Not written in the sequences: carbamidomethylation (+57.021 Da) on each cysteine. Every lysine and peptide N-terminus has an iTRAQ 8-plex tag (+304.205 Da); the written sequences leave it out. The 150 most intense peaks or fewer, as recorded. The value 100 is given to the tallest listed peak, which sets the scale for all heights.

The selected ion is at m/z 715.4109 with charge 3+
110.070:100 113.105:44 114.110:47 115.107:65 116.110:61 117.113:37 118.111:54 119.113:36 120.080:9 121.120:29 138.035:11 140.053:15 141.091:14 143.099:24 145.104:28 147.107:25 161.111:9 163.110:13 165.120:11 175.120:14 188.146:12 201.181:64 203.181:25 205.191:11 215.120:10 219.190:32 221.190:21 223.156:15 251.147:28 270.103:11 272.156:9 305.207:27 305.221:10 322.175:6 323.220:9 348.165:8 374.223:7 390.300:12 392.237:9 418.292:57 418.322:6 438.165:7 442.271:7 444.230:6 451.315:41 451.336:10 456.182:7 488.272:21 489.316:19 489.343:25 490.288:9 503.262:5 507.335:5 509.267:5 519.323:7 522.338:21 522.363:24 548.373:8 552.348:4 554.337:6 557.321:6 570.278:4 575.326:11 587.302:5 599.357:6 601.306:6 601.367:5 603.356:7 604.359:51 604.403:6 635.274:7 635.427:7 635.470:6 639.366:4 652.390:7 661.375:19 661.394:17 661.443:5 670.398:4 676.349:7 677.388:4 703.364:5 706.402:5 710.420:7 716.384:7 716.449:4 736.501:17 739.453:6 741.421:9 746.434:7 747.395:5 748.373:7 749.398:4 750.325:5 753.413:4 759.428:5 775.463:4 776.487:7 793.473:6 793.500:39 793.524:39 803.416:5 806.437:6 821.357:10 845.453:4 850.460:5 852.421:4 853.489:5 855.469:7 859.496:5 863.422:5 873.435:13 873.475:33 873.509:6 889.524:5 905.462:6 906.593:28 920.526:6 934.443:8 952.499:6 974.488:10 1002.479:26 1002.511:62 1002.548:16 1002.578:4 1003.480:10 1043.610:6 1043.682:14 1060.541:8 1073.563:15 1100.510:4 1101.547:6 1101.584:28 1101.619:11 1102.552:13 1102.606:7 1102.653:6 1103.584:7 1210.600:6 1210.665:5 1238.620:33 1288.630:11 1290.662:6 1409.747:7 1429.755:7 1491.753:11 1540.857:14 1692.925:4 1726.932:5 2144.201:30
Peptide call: IADGPDEVHLGTIAK (confident)
Mods: only the fixed ones
Theoretical neutral mass: 2143.2098 Da
Precursor error: +0.5 ppm
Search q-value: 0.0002
From protein: Acyl-CoA dehydrogenase IBR3 (Ahy_Scaffold6g108257, A0A444WQ05)
Location: 806-820
Identified fragments:
110.070  Imm-H
113.105  reporter
114.110  reporter
115.107  reporter
116.110  reporter
117.113  reporter
118.111  reporter
119.113  reporter
121.120  reporter
390.300  a1
418.292  b1
451.315  y1
489.343  b2
522.338  y7++
522.363  y2
604.359  b3
635.427  y3
661.375  b4
676.349  b10++
736.501  y4
776.487  y5-NH3
793.500  y5
855.469  y14-NH3++
873.475  b6
906.593  y6
1002.511  b7
1101.584  b8
1238.620  b9
1491.753  b12-H2O
1540.857  y12
1726.932  y14
2144.201  prec

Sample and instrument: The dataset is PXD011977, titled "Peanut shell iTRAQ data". Source species: Arachis hypogaea. Experimental condition: run type: fraction series; material: shell; extract: high-pH reversed-phase peptide fraction; itraq channels: mixed treatment conditions. For digestion, trypsin was used. Instrument for these spectra: TripleTOF 5600.